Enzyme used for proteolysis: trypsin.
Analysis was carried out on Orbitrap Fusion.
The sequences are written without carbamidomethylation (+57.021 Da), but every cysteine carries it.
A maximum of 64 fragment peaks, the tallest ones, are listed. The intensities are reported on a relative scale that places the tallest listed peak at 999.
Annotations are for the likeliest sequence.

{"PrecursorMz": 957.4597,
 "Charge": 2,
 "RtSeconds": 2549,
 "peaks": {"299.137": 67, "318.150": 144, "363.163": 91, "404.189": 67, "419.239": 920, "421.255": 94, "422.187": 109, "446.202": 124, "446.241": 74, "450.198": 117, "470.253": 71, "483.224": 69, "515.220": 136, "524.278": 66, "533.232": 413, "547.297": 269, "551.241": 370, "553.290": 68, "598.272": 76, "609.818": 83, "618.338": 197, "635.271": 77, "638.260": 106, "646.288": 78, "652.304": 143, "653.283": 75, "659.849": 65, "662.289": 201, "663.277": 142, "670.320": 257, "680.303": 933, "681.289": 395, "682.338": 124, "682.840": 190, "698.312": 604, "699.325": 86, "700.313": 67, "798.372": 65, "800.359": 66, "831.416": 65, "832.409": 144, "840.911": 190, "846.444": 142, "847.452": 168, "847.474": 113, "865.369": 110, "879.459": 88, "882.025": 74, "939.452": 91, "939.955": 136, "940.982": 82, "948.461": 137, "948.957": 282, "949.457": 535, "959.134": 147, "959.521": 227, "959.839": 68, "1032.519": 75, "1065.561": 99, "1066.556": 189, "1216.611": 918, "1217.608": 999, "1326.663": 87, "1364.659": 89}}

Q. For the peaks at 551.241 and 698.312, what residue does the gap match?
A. The difference is 147.071, which corresponds to phenylalanine (F), residue mass 147.068.

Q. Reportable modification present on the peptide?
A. Modifications to report: none.

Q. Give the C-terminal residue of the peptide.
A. R, that is, arginine.

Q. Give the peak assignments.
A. 419.239 y3, 547.297 y4, 618.338 y5, 846.444 y7, 1032.519 y8, 1216.611 y10, 682.338 y11^2, 450.198 b4, 551.241 b5, 698.312 b6, 831.416 y14-H2O^2, 318.150 b3-H2O, 533.232 b5-H2O, 680.303 b6-H2O, 681.289 b6-NH3, 865.369 b8-NH3, 670.320 a6, 948.461 parent-H2O^2, 948.957 parent-NH3^2, 363.163 internal NTF, 682.840 y11^2 M+1, 949.457 parent-NH3^2 M+1, 1217.608 y10 M+1

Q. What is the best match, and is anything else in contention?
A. FSTNTFPSWDLAQPFR [0.99]

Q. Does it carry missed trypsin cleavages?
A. Count: 0.